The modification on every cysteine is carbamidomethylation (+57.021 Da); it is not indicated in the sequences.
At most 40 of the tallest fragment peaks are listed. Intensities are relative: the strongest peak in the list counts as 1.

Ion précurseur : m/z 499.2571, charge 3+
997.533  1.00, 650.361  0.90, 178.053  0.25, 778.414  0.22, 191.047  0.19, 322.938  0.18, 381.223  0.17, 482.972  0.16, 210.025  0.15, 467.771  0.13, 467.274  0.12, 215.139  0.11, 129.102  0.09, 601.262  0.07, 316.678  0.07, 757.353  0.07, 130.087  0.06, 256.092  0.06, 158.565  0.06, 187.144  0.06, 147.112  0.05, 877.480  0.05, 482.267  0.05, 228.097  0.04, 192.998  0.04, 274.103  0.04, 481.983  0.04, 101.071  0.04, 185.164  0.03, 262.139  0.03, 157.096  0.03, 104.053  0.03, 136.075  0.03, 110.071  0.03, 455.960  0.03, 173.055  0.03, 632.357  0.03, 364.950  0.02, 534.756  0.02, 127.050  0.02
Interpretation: DGTMTLVGAPATPHK
Probability: 0.99
Chemical formula: C64H106N18O21S | Calculated monoisotopic mass: 1494.7501 Da | Bonds covered: 8 of 14 | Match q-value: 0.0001 | Neutral mass: 1494.749 Da
Peak assignments: Imm-M at 104.053 | Imm-H at 110.071 | y1-H2O at 129.102 | y1-NH3 at 130.087 | y1 at 147.112 | int. VG at 157.096 | b2 at 173.055 | int. TL-CO at 187.144 | int. TL at 215.139 | b3-H2O at 256.092 | b3 at 274.103 | y6-H2O^2+ at 316.678 | y3 at 381.223 | y4 at 482.267 | b6-H2O at 601.262 | y6-H2O at 632.357 | y6 at 650.361 | b8-H2O at 757.353 | y8 at 778.414 | y9 at 877.480

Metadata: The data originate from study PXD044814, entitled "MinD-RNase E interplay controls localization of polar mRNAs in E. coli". The biological material was derived from Escherichia coli. The sample: strain: chi1488 (minicell-producing); material: minicells (cell poles); extract: anti-GFP pull-down of MS2-GFP-bound RNA, on-bead tryptic digest. Digestion protease: trypsin. Mass spectrometer: Q Exactive Plus. The peak lists were processed by MaxQuant, which moves fragments of known charge to their 1+ m/z.